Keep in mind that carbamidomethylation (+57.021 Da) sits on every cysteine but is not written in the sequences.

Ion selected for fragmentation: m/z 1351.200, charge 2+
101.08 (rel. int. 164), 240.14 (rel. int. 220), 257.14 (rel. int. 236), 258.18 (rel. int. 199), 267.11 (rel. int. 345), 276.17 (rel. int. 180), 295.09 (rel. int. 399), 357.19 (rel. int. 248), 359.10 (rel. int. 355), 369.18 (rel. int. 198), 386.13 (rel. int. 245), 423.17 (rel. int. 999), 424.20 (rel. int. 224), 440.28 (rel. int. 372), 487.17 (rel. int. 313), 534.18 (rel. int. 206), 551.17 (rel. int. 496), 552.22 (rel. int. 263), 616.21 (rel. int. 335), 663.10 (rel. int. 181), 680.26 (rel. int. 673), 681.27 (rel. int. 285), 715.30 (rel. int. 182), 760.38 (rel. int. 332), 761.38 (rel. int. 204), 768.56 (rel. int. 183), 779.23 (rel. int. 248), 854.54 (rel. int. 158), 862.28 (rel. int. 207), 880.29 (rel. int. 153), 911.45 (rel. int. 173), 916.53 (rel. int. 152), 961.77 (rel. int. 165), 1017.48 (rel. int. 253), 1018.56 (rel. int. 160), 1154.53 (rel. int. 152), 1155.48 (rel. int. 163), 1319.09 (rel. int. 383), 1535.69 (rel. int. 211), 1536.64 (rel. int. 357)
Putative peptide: M[Oxidation]FQQEVTITAPNGLHTRPAAQFVK selected as M+1
Reliability: 60%
Competing matches: M[Oxidation]FQQEVTITAPN[Deamidated]GLHTRPAAQFVK (prob. 25%)
Observed mass: 2700.385 Da (M+1 peak)
Labelled peaks (first sequence):
101.08 (rel. int. 164) "unassigned", 240.14 (rel. int. 220) "unassigned", 257.14 (rel. int. 236) "unassigned", 258.18 (rel. int. 199) "unassigned", 267.11 (rel. int. 345) "a2", 276.17 (rel. int. 180) "unassigned", 295.09 (rel. int. 399) "b2", 357.19 (rel. int. 248) "unassigned", 359.10 (rel. int. 355) "unassigned", 369.18 (rel. int. 198) "unassigned", 386.13 (rel. int. 245) "unassigned", 423.17 (rel. int. 999) "b3", 424.20 (rel. int. 224) "b3 isotope", 440.28 (rel. int. 372) "unassigned", 487.17 (rel. int. 313) "unassigned", 534.18 (rel. int. 206) "b4-NH3", 551.17 (rel. int. 496) "b4", 552.22 (rel. int. 263) "unassigned", 616.21 (rel. int. 335) "unassigned", 663.10 (rel. int. 181) "b5-NH3 or y12 2+", 680.26 (rel. int. 673) "b5", 681.27 (rel. int. 285) "b5 isotope", 715.30 (rel. int. 182) "unassigned", 760.38 (rel. int. 332) "y7", 761.38 (rel. int. 204) "y7 isotope", 768.56 (rel. int. 183) "y14 2+", 779.23 (rel. int. 248) "b6", 854.54 (rel. int. 158) "y16 2+", 862.28 (rel. int. 207) "b7-H2O", 880.29 (rel. int. 153) "b7", 911.45 (rel. int. 173) "y17 2+", 916.53 (rel. int. 152) "y8", 961.77 (rel. int. 165) "y18 2+", 1017.48 (rel. int. 253) "y9", 1018.56 (rel. int. 160) "y9 isotope", 1154.53 (rel. int. 152) "y10", 1155.48 (rel. int. 163) "unassigned", 1319.09 (rel. int. 383) "unassigned", 1535.69 (rel. int. 211) "y14", 1536.64 (rel. int. 357) "unassigned"

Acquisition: Sample organism: Salmonella phage SPN3US. The sample: material: cells; medium: M9CA medium with glucose. The digesting enzyme was trypsin. The data come from Orbitrap Fusion Lumos. Low-resolution MS/MS; allow 0.5 m/z on fragment masses.